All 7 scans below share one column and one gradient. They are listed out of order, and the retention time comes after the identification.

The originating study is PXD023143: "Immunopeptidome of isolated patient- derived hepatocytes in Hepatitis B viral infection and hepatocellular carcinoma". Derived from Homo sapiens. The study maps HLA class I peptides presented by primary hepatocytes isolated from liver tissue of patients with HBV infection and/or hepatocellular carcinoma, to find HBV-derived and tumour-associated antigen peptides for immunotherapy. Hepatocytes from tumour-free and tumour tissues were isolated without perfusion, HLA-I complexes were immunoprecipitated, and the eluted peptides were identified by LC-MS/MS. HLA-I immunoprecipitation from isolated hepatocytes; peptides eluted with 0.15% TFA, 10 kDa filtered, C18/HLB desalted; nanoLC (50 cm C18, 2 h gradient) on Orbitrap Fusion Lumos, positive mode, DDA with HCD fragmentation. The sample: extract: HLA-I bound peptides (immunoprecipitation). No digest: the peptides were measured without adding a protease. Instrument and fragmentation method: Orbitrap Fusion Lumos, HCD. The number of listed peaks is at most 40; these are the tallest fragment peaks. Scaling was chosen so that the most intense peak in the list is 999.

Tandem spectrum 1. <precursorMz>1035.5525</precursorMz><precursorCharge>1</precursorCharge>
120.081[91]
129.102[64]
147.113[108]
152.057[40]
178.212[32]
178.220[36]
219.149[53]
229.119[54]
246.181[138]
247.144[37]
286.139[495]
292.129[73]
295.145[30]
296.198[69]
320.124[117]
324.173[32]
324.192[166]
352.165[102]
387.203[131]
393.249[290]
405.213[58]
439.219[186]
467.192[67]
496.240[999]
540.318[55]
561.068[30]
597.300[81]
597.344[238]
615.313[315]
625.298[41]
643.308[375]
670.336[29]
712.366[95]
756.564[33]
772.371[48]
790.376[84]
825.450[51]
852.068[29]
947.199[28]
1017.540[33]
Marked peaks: 496.240: b5, 286.139: internal-IDG, 643.308: b6, 615.313: a6, 393.249: y3, 597.344: y5, 439.219: b4, 324.192: b3, 246.181: y2, 320.124: internal-DGF, 147.113: y1, 352.165: internal-GFF, 712.366: y6, 120.081: immonium F, 790.376: b7, 296.198: a3, 467.192: internal-DGFF, 129.102: y1-H2O, 540.318: y4, 229.119: internal-ID, 219.149: internal-FV-CO, 825.450: y7, 772.371: b7-H2O, 625.298: b6-H2O, 247.144: internal-FV, 1017.540: precursor-H2O, 295.145: internal-FF
Match: (-17.03)-QVIDGFFVK (almost certain)
RT (min): 93.2

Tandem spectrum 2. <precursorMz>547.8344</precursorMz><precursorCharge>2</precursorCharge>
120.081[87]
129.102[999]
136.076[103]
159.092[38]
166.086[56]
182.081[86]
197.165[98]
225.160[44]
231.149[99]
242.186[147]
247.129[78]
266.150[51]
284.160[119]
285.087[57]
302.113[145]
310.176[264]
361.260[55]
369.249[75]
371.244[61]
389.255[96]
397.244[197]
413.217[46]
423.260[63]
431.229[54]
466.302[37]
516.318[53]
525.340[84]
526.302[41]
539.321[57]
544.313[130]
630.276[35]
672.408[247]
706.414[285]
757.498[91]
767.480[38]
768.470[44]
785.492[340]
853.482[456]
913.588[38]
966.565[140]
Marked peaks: 853.482: y7, 785.492: b7, 706.414: y6, 310.176: y2, 672.408: b6, 397.244: internal-PSVI, 242.186: b2, 966.565: y8, 284.160: internal-PSV, 136.076: immonium Y, 389.255: b3, 757.498: a7, 120.081: immonium F, 182.081: y1, 525.340: internal-PSVIK, 423.260: y3, 371.244: b3-H2O, 539.321: precursor-NH3²⁺, 361.260: a3, 431.229: internal-FPSV, 266.150: internal-PSV-H2O, 225.160: b2-NH3, 768.470: b7-NH3, 913.588: b8, 767.480: b7-H2O
Match: KIFPSVIKY (almost certain)
RT (min): 63.3

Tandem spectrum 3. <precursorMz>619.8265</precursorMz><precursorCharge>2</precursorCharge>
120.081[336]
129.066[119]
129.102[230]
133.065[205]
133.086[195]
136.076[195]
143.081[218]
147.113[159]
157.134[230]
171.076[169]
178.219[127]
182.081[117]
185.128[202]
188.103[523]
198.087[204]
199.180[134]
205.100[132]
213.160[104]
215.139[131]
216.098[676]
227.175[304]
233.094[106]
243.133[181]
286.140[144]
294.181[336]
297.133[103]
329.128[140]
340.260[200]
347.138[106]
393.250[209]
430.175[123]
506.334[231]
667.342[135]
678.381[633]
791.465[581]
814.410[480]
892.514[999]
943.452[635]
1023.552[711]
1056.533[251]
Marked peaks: 892.514: y8, 1023.552: y9, 216.098: b2, 678.381: y6, 791.465: y7, 188.103: a2, 294.181: y2, 120.081: immonium F, 506.334: y4, 129.102: y1-H2O, 393.250: y3, 198.087: b2-H2O, 147.113: y1, 286.140: internal-LGD, 329.128: b3-H2O, 205.100: internal-TM-CO, 215.139: internal-TL, 430.175: b4-H2O, 233.094: internal-TM, 347.138: b3, 213.160: internal-IV
Match: NTMTLGDIVFK (almost certain)
RT (min): 81.1

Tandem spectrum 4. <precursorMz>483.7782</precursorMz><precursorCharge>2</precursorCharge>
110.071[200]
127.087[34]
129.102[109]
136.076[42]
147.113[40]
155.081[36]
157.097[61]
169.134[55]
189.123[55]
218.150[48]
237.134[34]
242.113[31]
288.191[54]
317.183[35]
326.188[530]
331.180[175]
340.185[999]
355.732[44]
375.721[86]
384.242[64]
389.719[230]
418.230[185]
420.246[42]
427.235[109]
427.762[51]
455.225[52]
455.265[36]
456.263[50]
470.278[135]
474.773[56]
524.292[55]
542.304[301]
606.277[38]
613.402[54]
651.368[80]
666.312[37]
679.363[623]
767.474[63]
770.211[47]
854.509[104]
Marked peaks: 340.185: b6²⁺, 679.363: b6, 542.304: b5, 389.719: b7²⁺, 110.071: immonium H, 418.230: b8²⁺, 331.180: b6-H2O²⁺, 129.102: internal-VG-CO, 651.368: a6, 157.097: internal-VG, 474.773: precursor-H2O²⁺, 524.292: b5-H2O, 189.123: y2, 288.191: y3, 237.134: internal-HV
Match: RQVASHVGL (almost certain)
RT (min): 35.5

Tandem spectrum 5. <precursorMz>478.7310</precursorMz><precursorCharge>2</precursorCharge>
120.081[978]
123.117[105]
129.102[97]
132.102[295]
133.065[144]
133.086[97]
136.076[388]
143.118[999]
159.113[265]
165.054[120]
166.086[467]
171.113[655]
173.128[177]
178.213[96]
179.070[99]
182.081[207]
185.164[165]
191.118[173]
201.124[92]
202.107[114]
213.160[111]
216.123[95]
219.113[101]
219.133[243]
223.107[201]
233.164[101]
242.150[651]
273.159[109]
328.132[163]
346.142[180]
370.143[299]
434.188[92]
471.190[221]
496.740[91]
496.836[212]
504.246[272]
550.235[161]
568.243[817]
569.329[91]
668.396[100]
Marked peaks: 143.118: a2, 120.081: immonium F, 568.243: y5, 171.113: b2, 242.150: b3, 166.086: y1, 370.143: y3, 504.246: y5-CH4SO, 471.190: y4, 223.107: y2, 346.142: internal-PTM(+15.99), 191.118: internal-AF-CO, 328.132: internal-PTM(+15.99)-H2O, 550.235: y5-H2O, 219.113: internal-AF
Match: GIAFPTM(+15.99)GF (almost certain)
RT (min): 85.6

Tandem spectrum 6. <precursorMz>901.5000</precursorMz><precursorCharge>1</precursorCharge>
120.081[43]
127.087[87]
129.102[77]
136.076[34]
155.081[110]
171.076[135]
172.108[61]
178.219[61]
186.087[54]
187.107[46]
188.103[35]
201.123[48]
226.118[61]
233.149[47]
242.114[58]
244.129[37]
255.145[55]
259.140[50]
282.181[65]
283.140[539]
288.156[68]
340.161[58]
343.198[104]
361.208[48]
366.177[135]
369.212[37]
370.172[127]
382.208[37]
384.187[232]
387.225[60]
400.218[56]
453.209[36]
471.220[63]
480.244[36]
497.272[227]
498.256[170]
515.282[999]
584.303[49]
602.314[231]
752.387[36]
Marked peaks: 515.282: y5, 283.140: internal-PGQ, 384.187: internal-PGQT, 602.314: y6, 497.272: y5-H2O, 498.256: y5-NH3, 370.172: internal-SPGQ, 155.081: internal-PG, 343.198: y3-H2O, 127.087: internal-PG-CO, 288.156: internal-SIS, 387.225: b4, 242.114: internal-SPG, 400.218: y4-H2O, 186.087: internal-GQ, 584.303: y6-H2O, 201.123: internal-SI, 361.208: y3, 233.149: y2, 187.107: b2, 369.212: b4-H2O, 752.387: b8-H2O
Match: VSISPGQTL (almost certain)
RT (min): 62.6

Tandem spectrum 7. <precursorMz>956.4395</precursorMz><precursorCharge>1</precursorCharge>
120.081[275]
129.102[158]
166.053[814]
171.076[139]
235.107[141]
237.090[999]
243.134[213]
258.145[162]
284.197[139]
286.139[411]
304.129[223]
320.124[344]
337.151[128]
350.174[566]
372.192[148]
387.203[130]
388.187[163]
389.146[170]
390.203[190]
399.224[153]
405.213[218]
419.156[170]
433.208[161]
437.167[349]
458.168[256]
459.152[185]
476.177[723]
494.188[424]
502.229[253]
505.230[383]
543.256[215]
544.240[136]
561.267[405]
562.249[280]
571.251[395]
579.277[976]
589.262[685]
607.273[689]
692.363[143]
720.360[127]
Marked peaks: 237.090: y2, 579.277: a6, 166.053: y1, 476.177: b5-H2O, 607.273: b6, 589.262: b6-H2O, 350.174: y3, 494.188: b5, 286.139: internal-DGI, 437.167: b4, 320.124: internal-FDG, 120.081: immonium F, 419.156: b4-H2O, 433.208: internal-FDGI, 399.224: internal-DGII, 692.363: a7, 235.107: internal-SF, 284.197: internal-GII, 720.360: b7
Match: SSFDGIIAM(+15.99) (almost certain)
RT (min): 69.8